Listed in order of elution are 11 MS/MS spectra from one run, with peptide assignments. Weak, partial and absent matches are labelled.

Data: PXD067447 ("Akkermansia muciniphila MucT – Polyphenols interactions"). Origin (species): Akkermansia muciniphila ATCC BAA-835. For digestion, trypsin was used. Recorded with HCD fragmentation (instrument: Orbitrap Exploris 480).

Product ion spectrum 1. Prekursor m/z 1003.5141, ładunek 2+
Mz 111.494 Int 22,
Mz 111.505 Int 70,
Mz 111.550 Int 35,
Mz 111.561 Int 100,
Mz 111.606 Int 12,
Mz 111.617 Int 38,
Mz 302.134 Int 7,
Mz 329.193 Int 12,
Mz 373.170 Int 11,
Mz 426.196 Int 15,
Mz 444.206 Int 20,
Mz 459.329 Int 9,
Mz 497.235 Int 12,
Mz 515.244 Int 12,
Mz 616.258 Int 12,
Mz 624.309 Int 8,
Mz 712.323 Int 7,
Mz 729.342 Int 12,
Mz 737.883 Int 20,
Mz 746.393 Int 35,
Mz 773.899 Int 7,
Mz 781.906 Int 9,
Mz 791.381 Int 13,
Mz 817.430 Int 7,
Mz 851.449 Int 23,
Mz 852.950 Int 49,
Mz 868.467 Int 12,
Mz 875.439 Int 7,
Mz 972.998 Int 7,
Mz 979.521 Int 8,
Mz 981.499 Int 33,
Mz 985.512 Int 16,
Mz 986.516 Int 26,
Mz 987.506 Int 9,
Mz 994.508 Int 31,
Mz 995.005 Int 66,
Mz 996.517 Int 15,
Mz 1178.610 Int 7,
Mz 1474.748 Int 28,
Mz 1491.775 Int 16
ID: ATEAAAPAQAQQPATGGRGPR, probability 0.90
Elemental formula: C82H136N30O29
Calculated mass: 2005.0089 Da
Precursor error: +2.3 ppm
Protein: Small ribosomal subunit protein uS5 (rpsE, A0A2N8I790)
Organism: Akkermansia muciniphila
Specificity: one end was not made by the enzyme
Annotation:
y3 +GPR	329.193
y9	868.467
y10 +Q	996.517
y15	1491.775
y15^2	746.393
y16^2 +A	781.906
y17^2 +A	817.430
y18^2 +A	852.950
b3 +ATE	302.134
b4 +A	373.170
b5 +A	444.206
b6 +A	515.244
y9-17	851.449
y10-17	979.521
y12-17	1178.610
y15-17	1474.748
y15-17^2	737.883
b5-18	426.196
b6-18	497.235
p-18^2	994.508
p-17^2	995.005
int(PAQAQQ)	624.309

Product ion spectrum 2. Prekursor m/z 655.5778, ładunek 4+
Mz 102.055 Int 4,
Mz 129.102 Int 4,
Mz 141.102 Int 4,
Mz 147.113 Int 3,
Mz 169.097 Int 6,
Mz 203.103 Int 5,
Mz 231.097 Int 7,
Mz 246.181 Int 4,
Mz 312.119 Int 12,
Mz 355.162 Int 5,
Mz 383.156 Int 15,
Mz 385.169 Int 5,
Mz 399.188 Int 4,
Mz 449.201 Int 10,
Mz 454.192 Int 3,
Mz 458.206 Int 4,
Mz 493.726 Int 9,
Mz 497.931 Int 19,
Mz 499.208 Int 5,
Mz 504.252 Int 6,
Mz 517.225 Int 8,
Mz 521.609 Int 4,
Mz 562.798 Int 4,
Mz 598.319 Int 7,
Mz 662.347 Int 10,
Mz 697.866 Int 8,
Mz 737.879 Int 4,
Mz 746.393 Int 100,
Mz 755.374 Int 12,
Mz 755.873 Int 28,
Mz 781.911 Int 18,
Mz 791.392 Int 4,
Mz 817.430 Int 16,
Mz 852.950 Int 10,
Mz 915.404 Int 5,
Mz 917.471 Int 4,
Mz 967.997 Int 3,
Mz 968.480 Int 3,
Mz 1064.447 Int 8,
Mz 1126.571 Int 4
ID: TENTAPATEAAAPAQAQQPATGGRGPR, probability 0.90
Elemental formula: C107H175N37O40
Calculated mass: 2618.2797 Da
Precursor error: +0.9 ppm
Protein: Small ribosomal subunit protein uS5 (rpsE, A0A2N8I790)
Organism: Akkermansia muciniphila
Specificity: one end was not made by the enzyme
Annotation:
y11^2	562.798
y12^2 +A	598.319
y13^2 +Q	662.347
y14^2 +A	697.866
y15^2 +P	746.393
y15^3	497.931
y16^2 +A	781.911
y16^3	521.609
y17^2 +A	817.430
y18^2 +A	852.950
y19^2 +E	917.471
y20^2 +T	967.997
b2 +TE	231.097
b5 +NTA	517.225
b9	915.404
y15-17^2	737.879
a2	203.103
int(AP-28)	141.102
int(AP)	169.097
int(PATE)	399.188
imm E	102.055

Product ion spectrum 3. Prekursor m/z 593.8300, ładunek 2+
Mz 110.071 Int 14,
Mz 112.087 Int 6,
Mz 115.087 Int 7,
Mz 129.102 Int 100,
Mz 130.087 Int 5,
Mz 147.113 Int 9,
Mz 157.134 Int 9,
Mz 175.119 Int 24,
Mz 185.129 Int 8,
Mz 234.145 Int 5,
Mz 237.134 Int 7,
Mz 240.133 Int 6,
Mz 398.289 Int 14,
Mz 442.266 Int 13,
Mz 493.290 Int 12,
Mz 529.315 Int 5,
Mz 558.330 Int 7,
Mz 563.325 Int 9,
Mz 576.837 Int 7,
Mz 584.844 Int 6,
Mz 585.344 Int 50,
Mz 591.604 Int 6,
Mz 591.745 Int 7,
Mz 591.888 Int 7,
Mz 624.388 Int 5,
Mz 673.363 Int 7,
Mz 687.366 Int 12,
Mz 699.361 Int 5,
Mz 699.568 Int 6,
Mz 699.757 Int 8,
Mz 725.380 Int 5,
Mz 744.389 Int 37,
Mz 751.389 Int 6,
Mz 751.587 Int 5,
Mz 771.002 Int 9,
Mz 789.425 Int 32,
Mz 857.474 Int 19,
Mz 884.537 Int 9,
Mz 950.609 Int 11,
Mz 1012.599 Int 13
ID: AEKLGPGDALSK selected as M+1, probability 0.99
Elemental formula: C51H88N14O18
Calculated mass: 1184.6401 Da
Protein: Efflux transporter, RND family, MFP subunit (Amuc_0102, B2ULQ3)
Organism: Akkermansia muciniphila
Annotation:
y1 +K	147.113
y2 +S	234.145
y7	687.366
y8 +G	744.389
y9 +L	857.474
y10^2 +K	493.290
b4	442.266
y1-18	129.102
y1-17	130.087

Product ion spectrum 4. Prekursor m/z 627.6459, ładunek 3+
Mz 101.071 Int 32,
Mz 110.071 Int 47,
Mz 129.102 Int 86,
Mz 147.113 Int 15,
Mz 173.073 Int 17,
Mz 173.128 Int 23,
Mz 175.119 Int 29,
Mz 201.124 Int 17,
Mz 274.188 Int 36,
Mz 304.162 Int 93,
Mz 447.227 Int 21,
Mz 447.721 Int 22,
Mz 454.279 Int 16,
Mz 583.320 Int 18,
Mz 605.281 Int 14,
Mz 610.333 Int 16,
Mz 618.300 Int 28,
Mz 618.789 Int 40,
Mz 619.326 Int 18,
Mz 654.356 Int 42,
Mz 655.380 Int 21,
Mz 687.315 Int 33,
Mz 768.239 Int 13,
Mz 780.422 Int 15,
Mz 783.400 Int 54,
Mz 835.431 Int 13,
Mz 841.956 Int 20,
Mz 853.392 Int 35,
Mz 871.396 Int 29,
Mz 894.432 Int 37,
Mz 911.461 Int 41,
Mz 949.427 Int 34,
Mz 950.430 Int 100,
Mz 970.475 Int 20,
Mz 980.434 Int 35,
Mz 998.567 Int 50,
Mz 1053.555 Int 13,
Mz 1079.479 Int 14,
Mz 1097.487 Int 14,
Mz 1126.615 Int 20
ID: (+26)-CAQKTEPSVQEAEAHVK, probability 0.65
Annotation:
y1 +K	147.113
y4 +AHV	454.279
y5 +E	583.320
y6 +A	654.356
y7 +E	783.400
y8 +Q	911.461
b6	687.315
b8 +PS	871.396
b9 +V	970.475
y1-18	129.102
y8-17	894.432
y8-18^2	447.227
y8-17^2	447.721
b8-18	853.392
b11-18^2	605.281
a2	173.073
imm Q	101.071
imm H	110.071

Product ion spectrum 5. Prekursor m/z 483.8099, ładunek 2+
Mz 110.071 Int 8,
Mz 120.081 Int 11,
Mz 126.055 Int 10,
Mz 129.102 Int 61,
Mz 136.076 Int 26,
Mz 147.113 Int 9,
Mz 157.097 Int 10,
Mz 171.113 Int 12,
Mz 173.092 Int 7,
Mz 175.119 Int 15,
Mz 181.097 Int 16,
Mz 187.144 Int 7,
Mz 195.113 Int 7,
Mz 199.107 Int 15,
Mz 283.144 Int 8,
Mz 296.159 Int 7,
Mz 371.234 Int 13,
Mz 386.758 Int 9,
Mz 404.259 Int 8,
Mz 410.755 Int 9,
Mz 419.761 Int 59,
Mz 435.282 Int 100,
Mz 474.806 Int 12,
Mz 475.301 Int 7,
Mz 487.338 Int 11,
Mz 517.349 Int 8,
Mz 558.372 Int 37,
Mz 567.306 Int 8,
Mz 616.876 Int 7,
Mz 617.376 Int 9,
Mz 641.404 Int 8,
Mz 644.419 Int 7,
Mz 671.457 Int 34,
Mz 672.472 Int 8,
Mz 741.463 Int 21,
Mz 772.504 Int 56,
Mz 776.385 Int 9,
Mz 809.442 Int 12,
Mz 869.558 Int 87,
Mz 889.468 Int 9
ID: PPTLAALRK, probability 0.99
Elemental formula: C44H79N13O11
Calculated mass: 965.6022 Da
Precursor error: +3.1 ppm
Protein: Mammalian cell entry related domain protein (Amuc_0161, B2ULW1)
Organism: Akkermansia muciniphila
Specificity: one end was not made by the enzyme
Annotation:
y1 +K	147.113
y4 +ALR	487.338
y5 +A	558.372
y6 +L	671.457
y7 +T	772.504
y7^2	386.758
y8 +P	869.558
y8^2	435.282
b2 +PP	195.113
b3 +T	296.159
b8^2	410.755
y1-18	129.102
p-18^2	474.806
int(PT-28)	171.113
int(PT-18)	181.097
int(PT)	199.107

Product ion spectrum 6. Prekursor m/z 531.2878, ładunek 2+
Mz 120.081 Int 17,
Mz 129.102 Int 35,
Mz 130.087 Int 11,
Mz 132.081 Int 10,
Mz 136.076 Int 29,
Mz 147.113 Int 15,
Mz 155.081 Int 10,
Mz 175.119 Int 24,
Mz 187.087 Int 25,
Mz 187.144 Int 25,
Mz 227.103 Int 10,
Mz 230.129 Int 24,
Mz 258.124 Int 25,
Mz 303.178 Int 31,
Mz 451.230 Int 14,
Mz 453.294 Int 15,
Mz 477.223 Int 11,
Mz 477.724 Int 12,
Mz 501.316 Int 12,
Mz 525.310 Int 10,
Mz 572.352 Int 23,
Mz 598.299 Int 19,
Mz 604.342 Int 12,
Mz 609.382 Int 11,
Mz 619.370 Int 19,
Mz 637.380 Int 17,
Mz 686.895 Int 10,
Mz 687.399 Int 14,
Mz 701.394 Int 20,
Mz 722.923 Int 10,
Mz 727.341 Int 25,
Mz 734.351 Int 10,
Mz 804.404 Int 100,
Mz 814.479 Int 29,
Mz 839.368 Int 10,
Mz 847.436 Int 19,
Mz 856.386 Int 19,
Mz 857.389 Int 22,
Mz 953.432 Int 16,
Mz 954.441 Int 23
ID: TLLNDC(pam)LAK, probability 0.35
Annotation:
y1 +K	147.113
y6	734.351
y7 +L	847.436
y1-18	129.102
y1-17	130.087
a2	187.144

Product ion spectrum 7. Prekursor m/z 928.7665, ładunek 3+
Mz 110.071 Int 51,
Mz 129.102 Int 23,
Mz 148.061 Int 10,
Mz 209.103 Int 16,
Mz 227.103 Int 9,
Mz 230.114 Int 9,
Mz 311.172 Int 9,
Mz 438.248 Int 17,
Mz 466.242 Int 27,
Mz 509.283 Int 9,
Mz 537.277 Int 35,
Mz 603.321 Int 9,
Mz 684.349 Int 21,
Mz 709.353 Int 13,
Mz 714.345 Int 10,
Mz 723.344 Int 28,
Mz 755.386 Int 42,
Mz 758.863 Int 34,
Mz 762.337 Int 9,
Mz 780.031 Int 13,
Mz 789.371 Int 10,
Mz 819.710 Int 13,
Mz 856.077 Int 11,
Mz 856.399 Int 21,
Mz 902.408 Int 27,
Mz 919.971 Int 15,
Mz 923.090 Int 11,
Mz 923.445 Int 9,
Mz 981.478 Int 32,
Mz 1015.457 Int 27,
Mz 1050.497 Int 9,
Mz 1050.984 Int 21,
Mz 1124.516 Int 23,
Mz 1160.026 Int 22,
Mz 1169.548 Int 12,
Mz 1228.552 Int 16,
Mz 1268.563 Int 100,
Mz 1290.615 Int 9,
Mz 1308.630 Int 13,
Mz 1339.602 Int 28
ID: AASVHAFAPEPETHAPASQSTLDIDAE + a sodium ion in place of a proton (+21.982 Da) (site open), probability 0.90
Protein: Polymer-forming cytoskeletal protein (Amuc_1454, B2UL03)
Organism: Akkermansia muciniphila
Annotation:
y1 +E	148.061
y12	1268.563
y13 +A	1339.602
y15^2 +TH	789.371
y17^2 +PE	902.408
y19^2 +PE	1015.457
y20^2 +A	1050.984
y21^2 +F	1124.516
y22^2 +A	1160.026
y23^2 +H	1228.552
b3 +AAS	230.114
b5 +VH	466.242
b6 +A	537.277
b7 +F	684.349
b8 +A	755.386
b10 +PE	981.478
b13 +PET	1308.630
b14^2 +H	723.344
b15^2 +A	758.863
b23^2	1169.548
b4-18	311.172
b13-18	1290.615
b14-18^2	714.345
a5	438.248
a6	509.283
p-17^3	923.090
int(HA)	209.103
int(PE)	227.103
imm H	110.071

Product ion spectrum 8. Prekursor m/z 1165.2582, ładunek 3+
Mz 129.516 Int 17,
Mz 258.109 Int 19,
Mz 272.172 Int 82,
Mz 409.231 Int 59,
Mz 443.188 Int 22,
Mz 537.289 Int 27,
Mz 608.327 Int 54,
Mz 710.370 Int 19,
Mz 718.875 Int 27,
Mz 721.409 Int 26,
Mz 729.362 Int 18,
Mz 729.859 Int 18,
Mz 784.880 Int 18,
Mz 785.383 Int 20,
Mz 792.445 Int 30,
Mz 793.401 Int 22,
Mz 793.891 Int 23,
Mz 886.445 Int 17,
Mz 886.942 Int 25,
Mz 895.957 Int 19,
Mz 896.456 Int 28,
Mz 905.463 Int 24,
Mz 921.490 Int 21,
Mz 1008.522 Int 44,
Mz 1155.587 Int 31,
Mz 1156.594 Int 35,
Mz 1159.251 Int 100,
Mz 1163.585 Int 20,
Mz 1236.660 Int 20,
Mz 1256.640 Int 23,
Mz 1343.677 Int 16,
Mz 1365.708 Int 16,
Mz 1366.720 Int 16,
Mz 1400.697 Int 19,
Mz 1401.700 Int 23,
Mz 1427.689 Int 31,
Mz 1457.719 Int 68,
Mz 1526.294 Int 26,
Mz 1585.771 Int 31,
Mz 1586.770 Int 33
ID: QEANPNLRVTIEALGDSVQGGSTFSEALAQHPR selected as M+1, probability 0.90
Elemental formula: C148H238N46O52
Calculated mass: 3491.7393 Da
Protein: Type II secretion system protein (Amuc_1584, B2ULL7)
Organism: Akkermansia muciniphila
Annotation:
y2 +PR	272.172
y3 +H	409.231
y4 +Q	537.289
y5 +A	608.327
y6 +L	721.409
y7 +A	792.445
y8 +E	921.490
y9 +S	1008.522
y10 +F	1155.587
y11 +T	1256.640
y12 +S	1343.677
y13 +G	1400.697
y14 +G	1457.719
y14^2	729.362
y15 +Q	1585.771
y15^2	793.401
y17^2 +SV	886.445
b2 +QE	258.109
b4 +AN	443.188
b11	1236.660
b12 +E	1365.708
b13^2 +A	718.875
y15-17^2	784.880
b8-18	905.463
b13-17^2	710.370
b17-18^2	895.957
b17-17^2	896.456
p-17^3	1159.251
y14^2 iso1	729.859
y15-17^2 iso1	785.383
y17^2 iso1	886.942
y10 iso1	1156.594
b12 iso1	1366.720
y13 iso1	1401.700
y15 iso1	1586.770

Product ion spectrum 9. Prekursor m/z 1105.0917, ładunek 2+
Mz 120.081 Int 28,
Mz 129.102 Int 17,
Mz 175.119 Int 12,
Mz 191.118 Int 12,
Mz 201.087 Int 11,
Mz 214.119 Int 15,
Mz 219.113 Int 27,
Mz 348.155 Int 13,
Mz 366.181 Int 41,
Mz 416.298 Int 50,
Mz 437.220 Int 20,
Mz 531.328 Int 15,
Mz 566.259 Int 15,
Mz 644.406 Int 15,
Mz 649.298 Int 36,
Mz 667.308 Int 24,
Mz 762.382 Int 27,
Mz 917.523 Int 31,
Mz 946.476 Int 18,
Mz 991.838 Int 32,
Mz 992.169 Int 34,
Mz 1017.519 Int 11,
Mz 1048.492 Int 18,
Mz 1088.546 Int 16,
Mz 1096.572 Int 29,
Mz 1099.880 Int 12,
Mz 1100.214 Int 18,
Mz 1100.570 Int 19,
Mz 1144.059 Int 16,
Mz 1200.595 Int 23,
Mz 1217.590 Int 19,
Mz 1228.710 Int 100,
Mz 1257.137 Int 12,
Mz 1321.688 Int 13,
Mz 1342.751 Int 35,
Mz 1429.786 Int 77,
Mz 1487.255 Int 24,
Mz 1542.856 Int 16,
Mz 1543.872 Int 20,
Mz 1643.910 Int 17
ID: AFFAETISNPTLC(pam)VLDIRK, probability 0.75
Annotation:
y3 +IRK	416.298
y4 +D	531.328
y5 +L	644.406
y7 +C(pam)V	917.523
y10 +PTL	1228.710
y11 +N	1342.751
y12 +S	1429.786
y13 +I	1542.856
y14 +T	1643.910
b2 +AF	219.113
b3 +F	366.181
b4 +A	437.220
b5 +E	566.259
b6 +T	667.308
y1-18	129.102
b6-18	649.298
b7-18	762.382
a2	191.118
p-17^2	1096.572
int(AE)	201.087
int(FAE)	348.155
imm F	120.081
y13 iso1	1543.872

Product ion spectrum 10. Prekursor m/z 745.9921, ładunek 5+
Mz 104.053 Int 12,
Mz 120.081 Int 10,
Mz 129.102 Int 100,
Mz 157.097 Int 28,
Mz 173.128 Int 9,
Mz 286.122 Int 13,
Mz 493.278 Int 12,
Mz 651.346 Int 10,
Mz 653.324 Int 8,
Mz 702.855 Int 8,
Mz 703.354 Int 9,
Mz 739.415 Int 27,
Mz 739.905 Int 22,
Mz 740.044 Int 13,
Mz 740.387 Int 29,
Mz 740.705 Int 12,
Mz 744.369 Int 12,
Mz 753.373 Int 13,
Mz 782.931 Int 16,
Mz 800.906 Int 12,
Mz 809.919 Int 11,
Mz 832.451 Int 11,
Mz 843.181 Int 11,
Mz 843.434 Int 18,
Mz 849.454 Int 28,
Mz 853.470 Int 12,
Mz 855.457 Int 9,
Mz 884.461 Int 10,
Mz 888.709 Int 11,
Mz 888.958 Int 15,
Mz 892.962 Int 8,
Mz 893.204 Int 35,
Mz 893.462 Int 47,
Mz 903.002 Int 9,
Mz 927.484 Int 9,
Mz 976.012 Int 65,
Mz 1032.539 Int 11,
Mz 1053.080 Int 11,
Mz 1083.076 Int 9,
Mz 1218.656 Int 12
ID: GVSLFDGLHIPESHATLPSCVSPATIRIMESKGFK selected as M+1, probability 0.60
Annotation:
y13^2	739.415
y13^3	493.278
y14^2 +S	782.931
y17^2 +SCV	927.484
y18^2 +P	976.012
y20^2 +TL	1083.076
b2 +GV	157.097
a2	129.102
imm M	104.053
imm F	120.081

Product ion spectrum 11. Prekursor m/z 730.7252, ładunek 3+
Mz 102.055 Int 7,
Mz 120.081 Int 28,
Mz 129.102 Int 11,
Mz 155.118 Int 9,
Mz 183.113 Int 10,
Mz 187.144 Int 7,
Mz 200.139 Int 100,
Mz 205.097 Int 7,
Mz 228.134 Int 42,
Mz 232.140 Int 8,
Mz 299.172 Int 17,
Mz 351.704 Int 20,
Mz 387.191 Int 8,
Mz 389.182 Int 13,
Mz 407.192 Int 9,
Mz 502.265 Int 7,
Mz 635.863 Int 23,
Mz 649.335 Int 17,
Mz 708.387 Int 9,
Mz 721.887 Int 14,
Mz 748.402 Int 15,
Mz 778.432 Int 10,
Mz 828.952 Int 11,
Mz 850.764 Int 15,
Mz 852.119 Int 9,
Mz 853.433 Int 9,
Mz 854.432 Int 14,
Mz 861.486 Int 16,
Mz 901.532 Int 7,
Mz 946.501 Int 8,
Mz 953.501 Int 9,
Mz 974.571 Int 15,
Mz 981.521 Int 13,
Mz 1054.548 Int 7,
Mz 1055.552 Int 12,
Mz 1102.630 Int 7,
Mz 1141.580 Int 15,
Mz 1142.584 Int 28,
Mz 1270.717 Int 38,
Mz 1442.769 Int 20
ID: NIASFTIGDPAQLLVNMKEK selected as M+1, probability 0.85
Elemental formula: C97H161N25O30S
Calculated mass: 2188.1562 Da
Protein: Uncharacterized protein (Amuc_1569, B2ULK3)
Organism: Akkermansia muciniphila
Annotation:
y5	649.335
y6 +V	748.402
y7 +L	861.486
y8 +L	974.571
y9 +Q	1102.630
y11 +PA	1270.717
y11^2	635.863
y13 +GD	1442.769
y13^2	721.887
y14^2 +I	778.432
y15^2 +T	828.952
y18^2 +ASF	981.521
b2 +NI	228.134
b3 +A	299.172
y1-18	129.102
a2	200.139
int(MKE)	389.182
int(ASFT)	407.192
imm E	102.055
imm F	120.081